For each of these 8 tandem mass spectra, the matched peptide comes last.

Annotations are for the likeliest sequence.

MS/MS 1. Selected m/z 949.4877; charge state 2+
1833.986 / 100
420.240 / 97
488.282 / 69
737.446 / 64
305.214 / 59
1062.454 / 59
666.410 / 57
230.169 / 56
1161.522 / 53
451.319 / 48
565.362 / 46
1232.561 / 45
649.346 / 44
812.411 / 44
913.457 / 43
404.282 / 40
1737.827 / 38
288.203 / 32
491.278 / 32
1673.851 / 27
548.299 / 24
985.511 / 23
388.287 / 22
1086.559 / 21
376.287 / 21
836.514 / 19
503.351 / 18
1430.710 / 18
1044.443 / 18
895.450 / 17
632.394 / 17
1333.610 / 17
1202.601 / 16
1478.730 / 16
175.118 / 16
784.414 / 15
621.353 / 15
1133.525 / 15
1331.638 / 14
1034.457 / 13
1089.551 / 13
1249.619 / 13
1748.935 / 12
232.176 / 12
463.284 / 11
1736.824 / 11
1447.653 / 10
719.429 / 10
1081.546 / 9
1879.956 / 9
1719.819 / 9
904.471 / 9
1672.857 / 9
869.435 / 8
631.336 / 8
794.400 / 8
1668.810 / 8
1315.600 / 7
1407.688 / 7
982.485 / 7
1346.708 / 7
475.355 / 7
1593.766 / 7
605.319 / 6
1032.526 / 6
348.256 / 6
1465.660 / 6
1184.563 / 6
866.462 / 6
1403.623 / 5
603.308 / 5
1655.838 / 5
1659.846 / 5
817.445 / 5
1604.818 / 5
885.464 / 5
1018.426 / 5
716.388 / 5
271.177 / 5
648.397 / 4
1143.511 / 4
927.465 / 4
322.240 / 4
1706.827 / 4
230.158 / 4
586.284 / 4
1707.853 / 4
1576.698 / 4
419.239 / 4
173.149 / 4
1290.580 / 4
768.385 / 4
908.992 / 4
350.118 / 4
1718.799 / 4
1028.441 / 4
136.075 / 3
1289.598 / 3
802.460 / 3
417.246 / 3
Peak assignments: 136.075: imm(Y) | 305.214: intact tag | 350.118: internal TC[+45.9877]V | 420.240: b1 | 451.319: y1 | 463.284: a2 | 491.278: b2 | 548.299: b3 | 565.362: y2 | 621.353: a4 | 631.336: b4-H2O | 648.397: y3-H2O | 649.346: b4 | 666.410: y3 | 737.446: y4 | 784.414: a5 | 794.400: b5-H2O | 812.411: b5 | 836.514: y5 | 885.464: a6 | 895.450: b6-H2O | 913.457: b6 | 985.511: y6 | 1034.457: a7 | 1044.443: b7-H2O | 1062.454: b7 | 1086.559: y7 | 1133.525: a8 | 1143.511: b8-H2O | 1161.522: b8 | 1232.561: b9 | 1249.619: y8 | 1315.600: b10-H2O | 1333.610: b10 | 1407.688: y10 | 1447.653: b11 | 1478.730: y11
Proposed sequence: [+304.2071]-DAGTYTC[+45.9877]VATNK[+304.2071] [good, 90%]
From protein: Myopalladin (Mypn, Q5DTJ9) | Taxon: Mus musculus | Measured neutral mass: 1896.961 Da

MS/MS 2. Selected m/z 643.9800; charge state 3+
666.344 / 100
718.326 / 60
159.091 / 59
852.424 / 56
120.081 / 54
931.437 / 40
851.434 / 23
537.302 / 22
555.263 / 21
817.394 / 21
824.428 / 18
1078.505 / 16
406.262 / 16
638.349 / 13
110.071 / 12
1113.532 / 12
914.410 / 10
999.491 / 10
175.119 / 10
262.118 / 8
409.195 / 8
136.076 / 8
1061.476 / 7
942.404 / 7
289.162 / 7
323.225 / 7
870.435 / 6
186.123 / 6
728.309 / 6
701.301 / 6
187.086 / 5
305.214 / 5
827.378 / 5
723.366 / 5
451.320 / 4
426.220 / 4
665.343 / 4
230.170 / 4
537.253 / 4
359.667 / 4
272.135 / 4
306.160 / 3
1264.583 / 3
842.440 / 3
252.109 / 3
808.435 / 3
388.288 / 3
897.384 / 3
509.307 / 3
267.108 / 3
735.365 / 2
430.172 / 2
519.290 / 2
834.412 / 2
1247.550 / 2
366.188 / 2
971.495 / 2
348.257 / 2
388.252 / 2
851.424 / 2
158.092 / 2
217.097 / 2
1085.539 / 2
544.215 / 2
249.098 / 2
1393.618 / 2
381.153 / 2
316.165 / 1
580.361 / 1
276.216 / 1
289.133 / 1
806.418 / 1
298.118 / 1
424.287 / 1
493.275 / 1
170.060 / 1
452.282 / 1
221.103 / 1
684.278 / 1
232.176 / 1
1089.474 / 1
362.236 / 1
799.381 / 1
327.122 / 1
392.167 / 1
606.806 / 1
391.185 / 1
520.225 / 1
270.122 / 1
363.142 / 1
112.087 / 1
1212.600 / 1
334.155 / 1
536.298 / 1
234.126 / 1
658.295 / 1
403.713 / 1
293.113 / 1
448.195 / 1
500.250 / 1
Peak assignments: 110.071: imm(H) | 112.087: imm(R-NH3) | 120.081: imm(F) | 136.076: imm(Y) | 158.092: y1-NH3 | 159.091: imm(W) | 175.119: y1 | 249.098: internal EH-H2O | 252.109: internal HN | 262.118: internal FN | 267.108: internal EH | 272.135: y2-NH3 | 289.162: y2 | 293.113: internal YE | 305.214: intact tag | 306.160: internal WF-CO | 334.155: internal WF | 359.667: y5²⁺ | 363.142: internal EHN-H2O | 381.153: internal EHN | 406.262: b1 | 426.220: y3 | 430.172: internal YEH | 448.195: internal WFN | 509.307: a2 | 519.290: b2-H2O | 537.253: y4-H2O | 537.302: b2 | 544.215: internal YEHN | 555.263: y4 | 638.349: a3 | 666.344: b3 | 701.301: y5-NH3 | 718.326: y5 | 799.381: y6-H2O | 817.394: y6 | 824.428: a4 | 834.412: b4-H2O | 852.424: b4 | 914.410: y7-NH3 | 931.437: y7 | 971.495: a5 | 999.491: b5 | 1061.476: y8-NH3 | 1078.505: y8 | 1085.539: a6 | 1113.532: b6 | 1212.600: b7 | 1247.550: y9-NH3 | 1264.583: y9 | 1393.618: y10
Proposed sequence: [+304.2071]-TMEWFNVYEHNR [firm, 99%]
Modified residues: a TMTpro tag on the N-terminus | Precursor error: +0.9 ppm | From protein: Myosin-binding protein C, fast-type (Mybpc2, Q5XKE0) | Taxon: Mus musculus | Measured neutral mass: 1928.918 Da

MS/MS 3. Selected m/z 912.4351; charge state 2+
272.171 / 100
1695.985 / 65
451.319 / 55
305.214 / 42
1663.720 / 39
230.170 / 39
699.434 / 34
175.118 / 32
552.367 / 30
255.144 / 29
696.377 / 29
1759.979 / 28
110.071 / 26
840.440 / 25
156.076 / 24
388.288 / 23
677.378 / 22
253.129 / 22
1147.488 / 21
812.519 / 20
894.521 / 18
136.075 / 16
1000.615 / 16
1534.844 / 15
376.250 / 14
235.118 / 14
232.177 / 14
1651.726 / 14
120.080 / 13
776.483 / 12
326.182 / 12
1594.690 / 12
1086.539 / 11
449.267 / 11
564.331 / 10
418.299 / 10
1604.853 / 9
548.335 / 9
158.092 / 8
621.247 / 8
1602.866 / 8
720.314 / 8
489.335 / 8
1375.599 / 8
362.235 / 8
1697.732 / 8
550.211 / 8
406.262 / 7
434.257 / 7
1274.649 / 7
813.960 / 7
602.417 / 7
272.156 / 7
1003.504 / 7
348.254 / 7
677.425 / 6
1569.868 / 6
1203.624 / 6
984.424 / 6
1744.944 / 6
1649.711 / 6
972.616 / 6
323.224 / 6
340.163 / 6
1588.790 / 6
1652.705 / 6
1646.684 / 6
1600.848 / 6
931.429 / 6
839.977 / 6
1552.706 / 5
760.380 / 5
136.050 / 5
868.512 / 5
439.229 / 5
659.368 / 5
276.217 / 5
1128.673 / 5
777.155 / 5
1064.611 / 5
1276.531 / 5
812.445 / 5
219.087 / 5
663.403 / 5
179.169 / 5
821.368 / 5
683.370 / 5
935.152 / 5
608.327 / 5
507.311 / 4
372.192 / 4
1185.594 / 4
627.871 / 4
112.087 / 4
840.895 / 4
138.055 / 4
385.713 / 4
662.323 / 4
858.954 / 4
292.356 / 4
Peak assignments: 112.087: imm(R-NH3) | 136.075: imm(Y) | 158.092: y1-NH3 | 175.118: y1 | 255.144: y2-NH3 | 272.171: y2 | 305.214: intact tag | 362.235: b1 | 449.267: b2 | 548.335: b3 | 550.211: y4 | 621.247: y5 | 659.368: b4-H2O | 677.378: b4 | 720.314: y6 | 812.445: a5 | 821.368: y7 | 840.440: b5 | 984.424: y8 | 1003.504: b6 | 1086.539: b7-H2O | 1147.488: y9 | 1203.624: b8 | 1274.649: b9 | 1276.531: y10 | 1375.599: y11 | 1552.706: b11
Proposed sequence: [+304.2071]-GSVEYYTVAC[+45.9877]EPR [good, 90%]
Measured neutral mass: 1822.856 Da

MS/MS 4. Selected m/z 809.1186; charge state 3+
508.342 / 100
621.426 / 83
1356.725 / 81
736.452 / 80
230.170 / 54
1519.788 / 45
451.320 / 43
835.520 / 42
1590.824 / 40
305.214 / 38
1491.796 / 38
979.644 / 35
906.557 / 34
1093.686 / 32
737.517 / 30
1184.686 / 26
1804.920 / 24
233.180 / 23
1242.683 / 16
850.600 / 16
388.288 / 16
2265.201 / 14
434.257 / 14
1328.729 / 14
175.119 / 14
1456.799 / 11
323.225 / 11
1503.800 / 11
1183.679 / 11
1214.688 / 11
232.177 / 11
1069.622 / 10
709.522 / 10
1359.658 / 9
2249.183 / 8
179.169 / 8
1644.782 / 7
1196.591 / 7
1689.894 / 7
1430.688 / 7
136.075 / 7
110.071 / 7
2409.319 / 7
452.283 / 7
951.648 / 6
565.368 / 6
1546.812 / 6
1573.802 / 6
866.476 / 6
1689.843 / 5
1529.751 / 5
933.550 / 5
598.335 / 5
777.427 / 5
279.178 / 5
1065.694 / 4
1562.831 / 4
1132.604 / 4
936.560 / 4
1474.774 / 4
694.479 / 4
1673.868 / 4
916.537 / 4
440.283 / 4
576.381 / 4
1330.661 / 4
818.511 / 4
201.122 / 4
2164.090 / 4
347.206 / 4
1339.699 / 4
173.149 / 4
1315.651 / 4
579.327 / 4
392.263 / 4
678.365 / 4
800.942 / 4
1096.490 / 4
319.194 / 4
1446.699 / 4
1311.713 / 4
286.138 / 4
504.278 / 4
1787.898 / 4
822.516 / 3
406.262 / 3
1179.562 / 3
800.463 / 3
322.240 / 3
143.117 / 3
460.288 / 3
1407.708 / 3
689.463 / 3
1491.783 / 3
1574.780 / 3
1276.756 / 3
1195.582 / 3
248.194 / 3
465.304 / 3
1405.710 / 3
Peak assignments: 136.075: imm(Y) | 286.138: internal AVD | 305.214: intact tag | 451.320: y1 | 508.342: y2 | 621.426: y3 | 709.522: a1 | 736.452: y4 | 737.517: b1 | 835.520: y5 | 850.600: b2 | 906.557: y6 | 951.648: a3 | 979.644: b3 | 1065.694: a4 | 1069.622: y7 | 1093.686: b4 | 1214.688: a5 | 1242.683: b5 | 1328.729: a6 | 1339.699: b6-NH3 | 1356.725: b6 | 1446.699: y10 | 1491.796: a7 | 1519.788: b7 | 1562.831: a8 | 1573.802: b8-NH3 | 1590.824: b8 | 1689.894: b9 | 1787.898: b10-NH3 | 1804.920: b10
Proposed sequence: [+304.2071]-K[+304.2071]LENC[+45.9877]NYAVDLGK[+304.2071] [good, 90%]
From protein: Plastin-2 (Lcp1, Q61233) | Taxon: Mus musculus | Measured neutral mass: 2424.334 Da

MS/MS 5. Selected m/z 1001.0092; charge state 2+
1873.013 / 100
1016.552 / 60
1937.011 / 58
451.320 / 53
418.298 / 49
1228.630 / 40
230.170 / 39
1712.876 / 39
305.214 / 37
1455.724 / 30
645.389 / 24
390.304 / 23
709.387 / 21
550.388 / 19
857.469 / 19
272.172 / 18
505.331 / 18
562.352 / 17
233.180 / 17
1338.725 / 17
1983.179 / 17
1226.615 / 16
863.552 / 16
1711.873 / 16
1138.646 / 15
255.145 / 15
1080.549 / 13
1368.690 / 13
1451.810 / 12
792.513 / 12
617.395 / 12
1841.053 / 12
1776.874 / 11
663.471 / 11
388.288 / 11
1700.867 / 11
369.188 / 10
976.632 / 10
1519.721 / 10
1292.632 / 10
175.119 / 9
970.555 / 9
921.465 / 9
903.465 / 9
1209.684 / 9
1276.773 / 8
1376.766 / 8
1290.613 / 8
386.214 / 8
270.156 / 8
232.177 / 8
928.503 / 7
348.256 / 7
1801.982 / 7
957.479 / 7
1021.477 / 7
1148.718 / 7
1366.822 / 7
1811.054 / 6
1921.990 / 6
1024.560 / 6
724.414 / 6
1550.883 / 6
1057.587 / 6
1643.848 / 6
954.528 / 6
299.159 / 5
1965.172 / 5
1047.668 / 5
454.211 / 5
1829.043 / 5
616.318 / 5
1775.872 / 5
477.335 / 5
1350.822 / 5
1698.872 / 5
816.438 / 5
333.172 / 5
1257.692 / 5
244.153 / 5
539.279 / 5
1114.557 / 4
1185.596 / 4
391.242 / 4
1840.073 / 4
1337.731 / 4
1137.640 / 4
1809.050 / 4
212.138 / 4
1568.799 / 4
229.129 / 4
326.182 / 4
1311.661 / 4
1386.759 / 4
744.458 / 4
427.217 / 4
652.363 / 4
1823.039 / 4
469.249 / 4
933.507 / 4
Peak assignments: 175.119: y1 | 255.145: y2-NH3 | 272.172: y2 | 305.214: intact tag | 369.188: y3-NH3 | 386.214: y3 | 390.304: a1 | 418.298: b1 | 469.249: y4-CH4SO | 477.335: a2 | 505.331: b2 | 562.352: b3 | 616.318: y5-CH4SO | 645.389: b4-CH4SO | 709.387: b4 | 816.438: y7-CH4SO | 857.469: b6-CH4SO | 903.465: y8-CH4SO | 921.465: b6 | 970.555: b7-CH4SO | 1016.552: y9-CH4SO | 1057.587: b8-CH4SO | 1080.549: y9 | 1228.630: y11-CH4SO | 1257.692: b10-CH4SO | 1292.632: y11 | 1519.721: y14-CH4SO
Proposed sequence: [+304.2071]-LSGM[+15.9949]PDLSLSFM[+15.9949]NPR [firm, 99%]
Modified residues: a TMTpro tag on the N-terminus, oxidation on M4 and oxidation on M12 | Precursor error: +0.3 ppm | From protein: AP-3 complex subunit mu-1 (Ap3m1, Q9JKC8) | Taxon: Mus musculus | Measured neutral mass: 2000.004 Da

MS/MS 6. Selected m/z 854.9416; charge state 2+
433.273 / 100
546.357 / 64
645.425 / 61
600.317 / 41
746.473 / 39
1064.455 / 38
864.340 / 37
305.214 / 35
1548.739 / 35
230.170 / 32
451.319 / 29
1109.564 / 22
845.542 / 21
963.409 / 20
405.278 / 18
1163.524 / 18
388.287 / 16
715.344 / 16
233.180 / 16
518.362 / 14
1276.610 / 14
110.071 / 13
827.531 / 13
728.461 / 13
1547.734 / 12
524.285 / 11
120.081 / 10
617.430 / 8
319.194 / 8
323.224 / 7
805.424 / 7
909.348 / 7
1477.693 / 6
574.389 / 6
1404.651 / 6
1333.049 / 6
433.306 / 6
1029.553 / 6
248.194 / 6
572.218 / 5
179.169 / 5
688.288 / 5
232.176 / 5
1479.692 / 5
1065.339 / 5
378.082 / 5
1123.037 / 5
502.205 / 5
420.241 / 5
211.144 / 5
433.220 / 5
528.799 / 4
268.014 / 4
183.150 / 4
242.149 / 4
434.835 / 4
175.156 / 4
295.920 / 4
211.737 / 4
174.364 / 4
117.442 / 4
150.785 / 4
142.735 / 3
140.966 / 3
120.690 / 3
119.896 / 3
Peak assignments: 305.214: intact tag | 405.278: a1 | 433.273: b1 | 433.306: y1-H2O | 451.319: y1 | 518.362: a2 | 546.357: b2 | 600.317: y2 | 617.430: a3 | 645.425: b3 | 715.344: y3 | 728.461: b4-H2O | 746.473: b4 | 827.531: b5-H2O | 845.542: b5 | 864.340: y4 | 963.409: y5 | 1064.455: y6 | 1109.564: b7 | 1163.524: y7 | 1276.610: y8
Proposed sequence: [+304.2071]-QLVTVC[+45.9877]DC[+45.9877]K[+304.2071] [good, 90%]
From protein: Inositol polyphosphate-4-phosphatase type I A (Inpp4a, Q9EPW0) | Taxon: Mus musculus | Measured neutral mass: 1707.869 Da

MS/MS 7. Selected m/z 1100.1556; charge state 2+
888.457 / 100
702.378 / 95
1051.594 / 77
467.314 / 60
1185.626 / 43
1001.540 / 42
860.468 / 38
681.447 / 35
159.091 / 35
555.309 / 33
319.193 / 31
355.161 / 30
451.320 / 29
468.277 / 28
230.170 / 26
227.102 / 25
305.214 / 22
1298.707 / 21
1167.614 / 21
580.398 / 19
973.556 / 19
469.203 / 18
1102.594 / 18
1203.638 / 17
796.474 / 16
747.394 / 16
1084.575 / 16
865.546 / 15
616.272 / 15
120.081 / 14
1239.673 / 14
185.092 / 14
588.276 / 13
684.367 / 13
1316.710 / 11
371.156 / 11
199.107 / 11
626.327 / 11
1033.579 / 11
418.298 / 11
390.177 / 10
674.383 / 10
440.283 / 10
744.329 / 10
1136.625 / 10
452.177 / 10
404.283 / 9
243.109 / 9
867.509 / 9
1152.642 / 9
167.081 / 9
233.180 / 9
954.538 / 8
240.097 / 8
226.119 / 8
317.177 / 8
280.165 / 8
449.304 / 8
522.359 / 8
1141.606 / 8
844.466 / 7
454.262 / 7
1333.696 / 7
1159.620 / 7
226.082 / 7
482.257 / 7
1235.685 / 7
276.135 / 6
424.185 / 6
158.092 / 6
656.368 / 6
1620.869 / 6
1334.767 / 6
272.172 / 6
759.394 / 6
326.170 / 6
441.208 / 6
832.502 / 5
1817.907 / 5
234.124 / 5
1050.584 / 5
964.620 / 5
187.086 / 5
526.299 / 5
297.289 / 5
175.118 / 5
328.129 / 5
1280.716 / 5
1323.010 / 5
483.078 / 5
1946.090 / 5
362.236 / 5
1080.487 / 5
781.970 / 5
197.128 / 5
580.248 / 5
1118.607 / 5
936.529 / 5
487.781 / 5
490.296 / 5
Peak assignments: 120.081: imm(F) | 305.214: intact tag | 362.236: b1 | 451.320: y1 | 490.296: b2 | 522.359: y2 | 747.394: b4 | 860.468: b5 | 865.546: y5 | 964.620: y6 | 973.556: b6 | 1118.607: b7-H2O | 1136.625: b7 | 1235.685: b8 | 1334.767: b9
Proposed sequence: [+304.2071]-GQQELLYVVPFVAK[+304.2071] [good, 90%]
Modified residues: a TMTpro tag on the N-terminus and a TMTpro tag on K14 | Precursor error: +0.3 ppm | From protein: CCR4-NOT transcription complex subunit 1 (Cnot1, Q6ZQ08) | Taxon: Mus musculus | Measured neutral mass: 2198.297 Da

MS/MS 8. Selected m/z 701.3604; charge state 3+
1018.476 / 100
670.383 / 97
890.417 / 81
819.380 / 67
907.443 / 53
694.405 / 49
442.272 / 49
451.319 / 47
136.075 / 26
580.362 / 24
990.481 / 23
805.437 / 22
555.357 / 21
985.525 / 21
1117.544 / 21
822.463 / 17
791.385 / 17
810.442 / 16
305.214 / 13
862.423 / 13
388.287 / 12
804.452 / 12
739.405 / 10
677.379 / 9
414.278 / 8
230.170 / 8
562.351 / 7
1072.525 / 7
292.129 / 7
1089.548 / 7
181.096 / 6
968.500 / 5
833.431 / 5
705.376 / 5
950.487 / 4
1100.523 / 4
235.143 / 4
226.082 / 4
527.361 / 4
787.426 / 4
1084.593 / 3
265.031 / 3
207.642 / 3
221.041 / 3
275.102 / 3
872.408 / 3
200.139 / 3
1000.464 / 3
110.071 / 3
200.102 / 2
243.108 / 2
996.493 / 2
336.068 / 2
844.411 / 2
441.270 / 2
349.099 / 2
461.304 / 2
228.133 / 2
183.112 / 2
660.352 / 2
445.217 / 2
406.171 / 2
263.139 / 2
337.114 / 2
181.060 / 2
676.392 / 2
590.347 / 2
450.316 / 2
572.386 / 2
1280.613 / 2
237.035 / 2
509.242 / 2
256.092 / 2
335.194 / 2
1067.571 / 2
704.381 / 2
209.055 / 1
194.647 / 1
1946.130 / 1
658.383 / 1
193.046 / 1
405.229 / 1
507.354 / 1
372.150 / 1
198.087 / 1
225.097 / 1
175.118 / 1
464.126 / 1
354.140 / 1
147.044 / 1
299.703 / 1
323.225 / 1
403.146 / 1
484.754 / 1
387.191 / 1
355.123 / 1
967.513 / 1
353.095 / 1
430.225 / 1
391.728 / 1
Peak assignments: 110.071: imm(H) | 136.075: imm(Y) | 193.046: internal C[+45.9877]A-CO | 200.102: internal AQ | 200.139: internal QV-CO | 221.041: internal C[+45.9877]A | 228.133: internal QV | 235.143: internal VY-CO | 237.035: internal DC[+45.9877]-CO | 243.108: internal QN | 263.139: internal VY | 265.031: internal DC[+45.9877] | 292.129: internal YQ | 305.214: intact tag | 336.068: internal DC[+45.9877]A | 349.099: internal C[+45.9877]AQ | 354.140: internal QNE-H2O | 372.150: internal QNE | 406.171: internal YQN | 414.278: a1 | 442.272: b1 | 451.319: y1 | 464.126: internal DC[+45.9877]AQ | 484.754: y5-NH3²⁺ | 527.361: a2 | 555.357: b2 | 562.351: y2-H2O | 580.362: y2 | 670.383: b3 | 676.392: y3-H2O | 677.379: y3-NH3 | 694.405: y3 | 791.385: a4 | 804.452: y4-H2O | 805.437: y4-NH3 | 819.380: b4 | 822.463: y4 | 862.423: a5 | 872.408: b5-H2O | 890.417: b5 | 967.513: y5-H2O | 968.500: y5-NH3 | 985.525: y5 | 990.481: a6 | 1000.464: b6-H2O | 1018.476: b6 | 1067.571: y6-NH3 | 1084.593: y6 | 1089.548: a7 | 1100.523: b7-NH3 | 1117.544: b7 | 1280.613: b8
Proposed sequence: [+304.2071]-HIDC[+45.9877]AQVYQNEK[+304.2071] [good, 90%]
From protein: Aldo-keto reductase family 1 member B1 (Akr1b1, P45376) | Taxon: Mus musculus | Measured neutral mass: 2101.059 Da

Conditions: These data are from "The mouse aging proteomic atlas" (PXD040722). Organism: Mus musculus. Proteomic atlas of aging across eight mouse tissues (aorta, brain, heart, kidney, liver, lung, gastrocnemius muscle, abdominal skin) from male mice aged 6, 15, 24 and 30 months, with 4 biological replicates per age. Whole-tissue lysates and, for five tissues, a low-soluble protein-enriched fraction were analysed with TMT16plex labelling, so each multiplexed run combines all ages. Enzyme: trypsin. The instrument used was Orbitrap Fusion Lumos.